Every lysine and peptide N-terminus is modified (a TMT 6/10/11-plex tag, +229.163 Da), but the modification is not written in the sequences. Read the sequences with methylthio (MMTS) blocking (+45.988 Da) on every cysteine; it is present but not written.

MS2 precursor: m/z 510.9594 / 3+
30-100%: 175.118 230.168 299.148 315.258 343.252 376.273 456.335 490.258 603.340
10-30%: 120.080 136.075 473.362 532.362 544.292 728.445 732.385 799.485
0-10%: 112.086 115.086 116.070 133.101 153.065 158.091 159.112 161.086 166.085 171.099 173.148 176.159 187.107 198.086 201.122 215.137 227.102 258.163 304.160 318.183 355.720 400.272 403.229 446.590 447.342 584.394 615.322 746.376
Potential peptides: {"LLQSGAELSVER": 0.99}
PTMs: only the fixed ones; Elemental formula: C63[13C]4H116N17[15N]O22; Theoretical neutral mass: 1529.8616 Da; Error: -3.4 ppm; Precursor neutral mass: 1529.856 Da
Fragment matches:
R-NH3 immonium: 112.086
y1-NH3: 158.091
internal-SV-CO: 159.112
y1: 175.118
internal-SV: 187.107
internal-LS: 201.122
whole tag: 230.168
y2: 304.160
a1: 315.258
b1: 343.252
y3: 403.229
b2: 456.335
y4: 490.258
b3: 584.394
y5: 603.340
b5: 728.445
y6: 732.385
b6: 799.485

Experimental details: Species in the dataset: Mus musculus and Rattus norvegicus. The study asks how soluble guanylyl cyclase (GC1) alpha subunit transfers nitrosothiols to other proteins (transnitrosation) under oxidative stress, including to oxidized thioredoxin 1 and RhoA. Cysteine S-nitrosation targets were identified by TMT-labelled quantitative proteomics with biotin-switch enrichment of modified peptides. The protein sample was treated with trypsin for digestion. The data come from Q Exactive HF.